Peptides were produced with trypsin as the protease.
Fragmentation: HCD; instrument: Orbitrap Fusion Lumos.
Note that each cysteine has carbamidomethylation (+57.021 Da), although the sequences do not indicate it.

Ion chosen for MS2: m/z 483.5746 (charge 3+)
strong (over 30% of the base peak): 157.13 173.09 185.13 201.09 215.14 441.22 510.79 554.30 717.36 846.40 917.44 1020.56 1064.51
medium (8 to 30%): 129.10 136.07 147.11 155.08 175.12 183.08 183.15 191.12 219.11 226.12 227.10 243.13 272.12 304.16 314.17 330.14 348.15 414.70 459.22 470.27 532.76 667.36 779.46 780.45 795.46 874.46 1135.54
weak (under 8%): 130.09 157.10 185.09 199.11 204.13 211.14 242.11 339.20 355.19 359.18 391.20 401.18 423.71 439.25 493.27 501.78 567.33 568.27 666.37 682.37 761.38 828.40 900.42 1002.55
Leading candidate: LAEAFAEYLHER
Estimated probability: 0.99
Modifications: none
Elemental formula: C66H97N17O20
Precursor mass error: -5.2 ppm
Cleavages seen: 10 of 11
Measured neutral mass: 1447.702 Da
Peak identities: {"y(1)": 175.12, "y(2)": 304.16, "y(3)": 441.22, "y(4)": 554.30, "y(5)": 717.36, "y(5)(2+)": 359.18, "y(6)": 846.40, "y(6)(2+)": 423.71, "y(7)": 917.44, "y(7)(2+)": 459.22, "y(8)": 1064.51, "y(8)(2+)": 532.76, "y(9)": 1135.54, "y(9)(2+)": 568.27, "b(2)": 185.13, "b(3)": 314.17, "y(6)-H2O": 828.40, "y(6)-H2O(2+)": 414.70, "y(7)-NH3": 900.42, "a(2)": 157.13, "int(AE-CO)": 173.09, "int(AE-H2O)": 183.08, "int(AF-CO)": 191.12, "int(AE)": 201.09, "int(AF)": 219.11, "int(AEA)": 272.12, "int(EAF-H2O)": 330.14, "int(EAF)": 348.15, "immonium Y": 136.07}